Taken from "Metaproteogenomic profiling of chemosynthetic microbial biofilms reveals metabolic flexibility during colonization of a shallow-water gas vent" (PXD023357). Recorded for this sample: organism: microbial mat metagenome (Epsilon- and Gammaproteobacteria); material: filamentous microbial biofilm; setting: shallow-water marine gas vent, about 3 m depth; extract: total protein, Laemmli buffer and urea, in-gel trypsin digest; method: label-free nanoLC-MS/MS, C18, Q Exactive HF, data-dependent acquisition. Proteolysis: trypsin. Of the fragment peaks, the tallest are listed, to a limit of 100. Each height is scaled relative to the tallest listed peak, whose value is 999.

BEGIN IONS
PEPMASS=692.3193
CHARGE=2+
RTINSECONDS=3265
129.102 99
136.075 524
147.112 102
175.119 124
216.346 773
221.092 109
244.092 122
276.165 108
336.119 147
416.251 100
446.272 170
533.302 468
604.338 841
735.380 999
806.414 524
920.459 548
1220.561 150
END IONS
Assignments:
ion	m/z
immonium Y	136.075
y1	175.119
b2	221.092
DQ internal	244.092
y2	276.165
b3	336.119
y4	446.272
y5	533.302
y6	604.338
y7	735.380
y8	806.414
y9	920.459
y12	1220.561
Peptide: YGDQNAMASGITR
How sure: 85%
Not ruled out: YGDQNAMASGLTR (confidence 10%)
Mass alone cannot separate the I and L versions.
Chemical formula: C56H90N18O21S | Calculated monoisotopic mass: 1382.6249 Da | Error: -0.6 ppm | Share of listed intensity explained: 82% | Cleavages seen: 11 of 12 | Neutral mass: 1382.624 Da | Residues whose order the peaks leave open: G10-I11